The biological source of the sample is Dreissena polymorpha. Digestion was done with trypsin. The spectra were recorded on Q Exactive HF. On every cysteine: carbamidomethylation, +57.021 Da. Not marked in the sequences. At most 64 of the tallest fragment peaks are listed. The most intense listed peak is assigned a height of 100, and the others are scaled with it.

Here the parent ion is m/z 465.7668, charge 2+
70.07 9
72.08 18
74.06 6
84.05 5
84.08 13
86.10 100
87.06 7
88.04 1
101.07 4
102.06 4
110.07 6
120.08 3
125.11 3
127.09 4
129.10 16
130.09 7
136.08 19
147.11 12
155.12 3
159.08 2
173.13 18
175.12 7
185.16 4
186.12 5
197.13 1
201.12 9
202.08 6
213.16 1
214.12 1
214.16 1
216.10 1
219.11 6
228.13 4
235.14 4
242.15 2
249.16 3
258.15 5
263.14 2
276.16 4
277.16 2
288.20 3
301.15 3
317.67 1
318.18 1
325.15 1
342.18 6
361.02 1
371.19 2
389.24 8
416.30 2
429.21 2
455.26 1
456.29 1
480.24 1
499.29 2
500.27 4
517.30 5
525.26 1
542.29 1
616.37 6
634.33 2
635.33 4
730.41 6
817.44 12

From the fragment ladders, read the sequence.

A precursor at m/z 465.7668 with charge 2+ means a neutral mass of 929.519 Da.

The y ions, taken from the C-terminus, build up from water plus a proton (19.018):
y1 147.11: +128.09 = K
y2 276.16: +129.05 = E
y3 389.24: +113.08 = L/I
y4 517.30: +128.06 = Q
y5 616.37: +99.07 = V
y6 730.41: +114.04 = N
y7 817.44: +87.03 = S
Final y -> MH+: 113.09 = L/I

From a start of one proton (1.007), the b ions read from the N-terminal end:
b2 201.12: +200.11 = maybe L/I + S, or T + V; order not shown
b ion 542.29: +341.17 = a gap that this step does not resolve
Mass difference, last b ion to MH+ minus H2O: 370.23 = a gap that this step does not resolve

The match is the peptide LSNVQLEK. Its calculated mass is 929.518 Da. Telling L from I takes more than these masses.

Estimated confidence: 0.99
Matched peaks:
m/z 72.08: V immonium
m/z 84.05: E-H2O immonium
m/z 84.08: K-NH3 immonium
m/z 86.10: L/I immonium
m/z 87.06: N immonium
m/z 101.07: Q immonium
m/z 102.06: E immonium
m/z 129.10: y1-H2O
m/z 130.09: y1-NH3
m/z 147.11: y1
m/z 173.13: a2
m/z 186.12: int. NV-CO
m/z 201.12: b2
m/z 202.08: int. SN
m/z 214.12: int. NV
m/z 214.16: int. QL-CO
m/z 228.13: int. VQ
m/z 242.15: int. QL
m/z 258.15: y2-H2O
m/z 276.16: y2
m/z 301.15: int. SNV
m/z 342.18: int. NVQ
m/z 371.19: int. QLE
m/z 389.24: y3
m/z 429.21: int. SNVQ
m/z 455.26: int. NVQL
m/z 499.29: y4-H2O
m/z 500.27: y4-NH3
m/z 517.30: y4
m/z 525.26: b5-NH3
m/z 542.29: b5
m/z 616.37: y5
m/z 730.41: y6
m/z 817.44: y7